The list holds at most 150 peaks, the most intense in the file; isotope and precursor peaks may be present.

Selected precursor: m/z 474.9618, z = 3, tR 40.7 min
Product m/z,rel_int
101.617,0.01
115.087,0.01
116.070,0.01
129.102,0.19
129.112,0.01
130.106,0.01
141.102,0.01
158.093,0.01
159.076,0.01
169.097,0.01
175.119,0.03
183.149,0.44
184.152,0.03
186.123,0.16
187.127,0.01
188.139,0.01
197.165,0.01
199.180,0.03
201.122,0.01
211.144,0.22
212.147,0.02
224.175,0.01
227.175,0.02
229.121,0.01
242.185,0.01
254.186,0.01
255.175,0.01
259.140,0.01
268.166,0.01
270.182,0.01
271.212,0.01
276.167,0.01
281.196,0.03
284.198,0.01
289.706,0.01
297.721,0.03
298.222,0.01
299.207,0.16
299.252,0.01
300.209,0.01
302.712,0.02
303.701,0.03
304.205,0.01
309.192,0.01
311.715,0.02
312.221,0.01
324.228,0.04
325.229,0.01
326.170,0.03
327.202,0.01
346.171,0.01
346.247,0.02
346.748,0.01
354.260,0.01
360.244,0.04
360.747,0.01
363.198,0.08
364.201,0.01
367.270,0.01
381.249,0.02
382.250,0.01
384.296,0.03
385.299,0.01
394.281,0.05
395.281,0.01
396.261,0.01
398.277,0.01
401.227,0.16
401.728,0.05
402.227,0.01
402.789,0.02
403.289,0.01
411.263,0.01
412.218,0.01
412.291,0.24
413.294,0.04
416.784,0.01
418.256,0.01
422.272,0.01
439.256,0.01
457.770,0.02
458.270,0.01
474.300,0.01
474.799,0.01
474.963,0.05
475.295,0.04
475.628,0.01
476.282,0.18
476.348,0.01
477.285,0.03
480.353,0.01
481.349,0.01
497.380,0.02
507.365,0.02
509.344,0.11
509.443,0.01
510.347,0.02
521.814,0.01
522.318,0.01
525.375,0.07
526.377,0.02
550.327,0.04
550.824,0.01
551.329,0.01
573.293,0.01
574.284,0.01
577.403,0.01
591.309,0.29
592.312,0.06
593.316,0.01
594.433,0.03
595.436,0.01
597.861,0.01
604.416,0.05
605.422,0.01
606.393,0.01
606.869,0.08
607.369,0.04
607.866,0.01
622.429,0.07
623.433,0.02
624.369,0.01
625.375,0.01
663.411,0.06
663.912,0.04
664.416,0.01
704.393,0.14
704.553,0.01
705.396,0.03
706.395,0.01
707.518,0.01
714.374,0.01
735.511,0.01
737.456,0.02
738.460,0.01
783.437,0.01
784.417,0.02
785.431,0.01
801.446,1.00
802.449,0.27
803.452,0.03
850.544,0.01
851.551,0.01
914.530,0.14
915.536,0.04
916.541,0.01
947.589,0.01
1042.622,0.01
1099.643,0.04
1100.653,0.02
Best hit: PLLGKIPLDISTR
Probability correct: 0.99
Error: +2.1 ppm
Explained intensity: 82%
Cleavages seen: 12 of 12
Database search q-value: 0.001
Neutral mass: 1421.864 Da
Specificity: one end was not made by the enzyme
Order taken from the database: none
Assignments: y(1)-NH3 = 158.093; y(1) = 175.119; a(2) = 183.149; a(2) isotope = 184.152; int. GK = 186.123; int. GK isotope = 187.127; int. LL-CO = 199.180; int. IS = 201.122; b(2) = 211.144; b(2) isotope = 212.147; int. LL = 227.175; int. KI = 242.185; b(5) 2+ = 255.175; y(2)-NH3 = 259.140; y(2) = 276.167; int. LLG = 284.198; int. LGK = 299.207; int. LGK isotope = 300.209; b(6)-H2O 2+ = 302.712; b(6) 2+ = 311.715; b(3) = 324.228; b(3) isotope = 325.229; int. PLD = 326.170; y(3)-NH3 = 346.171; b(7) 2+ = 360.244; b(7) 2+ isotope = 360.747; y(3) = 363.198; y(3) isotope = 364.201; b(4) = 381.249; b(4) isotope = 382.250; int. GKIP = 396.261; y(7) 2+ = 401.227; y(7) 2+ isotope = 401.728; y(7) 2+ 2nd isotope = 402.227; int. LLGK = 412.291; int. LLGK isotope = 413.294; b(8) 2+ = 416.784; int. IPLD = 439.256; y(8) 2+ = 457.770; y(4)-H2O = 458.270; precursor 3+ = 474.963; precursor 3+ isotope = 475.295; precursor 3+ 2nd isotope = 475.628; a(5) = 481.349; b(5) = 509.344; b(5) isotope = 510.347; y(9) 2+ = 521.814; y(9) 2+ isotope = 522.318; y(10) 2+ = 550.327; y(10) 2+ isotope = 550.824; y(10) 2+ 2nd isotope = 551.329; y(5)-H2O = 573.293; y(5)-NH3 = 574.284; y(5) = 591.309; y(5) isotope = 592.312; y(5) 2nd isotope = 593.316; a(6) = 594.433; a(6) isotope = 595.436; y(11)-H2O 2+ = 597.861; b(6)-H2O = 604.416; b(6)-H2O isotope = 605.422; y(11) 2+ = 606.869; y(11) 2+ isotope = 607.369; y(11) 2+ 2nd isotope = 607.866; b(6) = 622.429; b(6) isotope = 623.433; y(12) 2+ = 663.411; y(12) 2+ isotope = 663.912; y(12) 2+ 2nd isotope = 664.416; y(6) = 704.393; y(6) isotope = 705.396; y(6) 2nd isotope = 706.395; y(7)-H2O = 783.437; y(7)-NH3 = 784.417; y(7) = 801.446; y(7) isotope = 802.449; y(7) 2nd isotope = 803.452; y(8) = 914.530; y(8) isotope = 915.536; y(8) 2nd isotope = 916.541; b(9) = 947.589; y(9) = 1042.622; y(10) = 1099.643; y(10) isotope = 1100.653

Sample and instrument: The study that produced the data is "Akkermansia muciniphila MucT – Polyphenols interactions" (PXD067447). The sample analysed here came from Akkermansia muciniphila ATCC BAA-835. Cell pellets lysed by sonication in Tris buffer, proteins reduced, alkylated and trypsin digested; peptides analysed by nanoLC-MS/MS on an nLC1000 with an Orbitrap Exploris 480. Recorded for this sample: strain: MucT (ATCC BAA-835); material: cells; medium: basal medium; treatment: vehicle control; time: 21 h. Proteins were subjected to digestion with trypsin. The peptide ions were fragmented by HCD; the mass spectrometer was Orbitrap Exploris 480.